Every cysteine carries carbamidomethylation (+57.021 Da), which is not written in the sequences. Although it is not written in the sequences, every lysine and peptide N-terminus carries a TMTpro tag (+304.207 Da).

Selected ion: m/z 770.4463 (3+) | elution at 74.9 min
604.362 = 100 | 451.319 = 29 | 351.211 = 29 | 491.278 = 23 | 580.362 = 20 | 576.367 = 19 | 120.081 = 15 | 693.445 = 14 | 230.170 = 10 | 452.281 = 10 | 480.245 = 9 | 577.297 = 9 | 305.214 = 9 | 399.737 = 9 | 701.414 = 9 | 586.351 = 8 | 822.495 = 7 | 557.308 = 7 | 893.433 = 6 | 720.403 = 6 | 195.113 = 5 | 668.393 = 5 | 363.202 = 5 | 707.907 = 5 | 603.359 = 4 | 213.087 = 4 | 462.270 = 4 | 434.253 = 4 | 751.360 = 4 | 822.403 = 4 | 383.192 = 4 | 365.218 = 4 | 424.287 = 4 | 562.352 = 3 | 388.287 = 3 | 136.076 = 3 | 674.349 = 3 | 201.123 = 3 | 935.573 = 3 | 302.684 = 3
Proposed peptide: EGLPPPPPAVDLELEK (prob. 0.99)
Modifications: only the fixed ones; Molecular formula: C94[13C]14H175N19[15N]4O31; Theoretical neutral mass: 2308.3175 Da; Share of listed intensity explained: 70%; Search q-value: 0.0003; Neutral mass: 2308.317 Da; Residues whose order the peaks leave open: P7-D11
Annotated peaks:
int(PP)	195.113
whole tag	305.214
int(PPPA)	363.202
int(GLPP)	365.218
int(PAVD)	383.192
b1	434.253
y1	451.319
int(PPPAV)	462.270
int(PPAVD)	480.245
b2	491.278
int(PPPPPA)	557.308
y2-H2O	562.352
a3	576.367
int(PPPAVD)	577.297
y2	580.362
b3-H2O	586.351
b3	604.362
y3	693.445
b4	701.414
y10++	707.907
y4	822.495
y5	935.573

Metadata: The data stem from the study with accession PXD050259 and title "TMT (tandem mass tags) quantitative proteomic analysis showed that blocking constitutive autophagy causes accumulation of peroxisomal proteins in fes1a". The material is from Arabidopsis thaliana. Enzyme used for proteolysis: trypsin. MS instrument: Q Exactive HF | fragmentation: HCD.